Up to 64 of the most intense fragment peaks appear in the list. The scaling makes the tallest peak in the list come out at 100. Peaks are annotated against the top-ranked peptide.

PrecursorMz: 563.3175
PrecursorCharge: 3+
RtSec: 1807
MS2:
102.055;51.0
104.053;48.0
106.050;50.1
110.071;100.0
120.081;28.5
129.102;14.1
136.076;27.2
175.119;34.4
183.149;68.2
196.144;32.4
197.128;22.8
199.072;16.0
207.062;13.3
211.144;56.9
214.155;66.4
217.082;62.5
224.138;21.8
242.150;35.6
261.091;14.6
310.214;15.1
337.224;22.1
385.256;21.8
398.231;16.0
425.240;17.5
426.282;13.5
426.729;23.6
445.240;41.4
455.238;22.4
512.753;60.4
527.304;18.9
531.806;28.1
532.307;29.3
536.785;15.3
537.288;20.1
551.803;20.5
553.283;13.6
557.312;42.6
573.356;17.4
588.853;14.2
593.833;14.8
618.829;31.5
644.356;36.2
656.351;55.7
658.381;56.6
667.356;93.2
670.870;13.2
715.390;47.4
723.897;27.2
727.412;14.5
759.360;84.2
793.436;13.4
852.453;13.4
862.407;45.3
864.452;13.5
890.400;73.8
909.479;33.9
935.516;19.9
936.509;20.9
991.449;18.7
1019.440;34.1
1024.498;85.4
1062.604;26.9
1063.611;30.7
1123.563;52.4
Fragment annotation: y1 +R at 175.119, y3 +PL at 385.256, y5 +MQ at 644.356, y6 +A at 715.390, y7 +H at 852.453, y7(2+) at 426.729, y8 +G at 909.479, y8(2+) at 455.238, y9 +N(+0.98) at 1024.498, y9(2+) at 512.753, y10 +V at 1123.563, y11(2+) +I at 618.829, y12(2+) +P at 667.356, y12(3+) at 445.240, y13(2+) +L at 723.897, b2 +QI at 242.150, b2-H2O at 224.138, b3-H2O at 337.224, a2 at 214.155, precursor-H2O(3+) at 557.312, int LP-CO at 183.149, int LP at 211.144, int PIV at 310.214, int PIVN(+0.98) at 425.240, imm(M) at 104.053, imm(H) at 110.071
Top hit: QILPIVN(+0.98)GHAMQPLR
Chance of being right: 99%
Error: +4.0 ppm
Matched intensity: 51%
Cleavages seen: 11 of 14
Protein: Uncharacterized protein (Amuc_0464, B2UNJ0)
Species: Akkermansia muciniphila
Precursor neutral mass: 1686.931 Da

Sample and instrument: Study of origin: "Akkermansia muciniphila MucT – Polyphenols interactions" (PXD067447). Organism(s): Akkermansia muciniphila ATCC BAA-835. The sample: strain: MucT (ATCC BAA-835); material: cells; medium: basal medium; treatment: vehicle control; time: 21 h. Proteins were subjected to digestion with trypsin. MS instrument: Orbitrap Exploris 480 | fragmentation: HCD.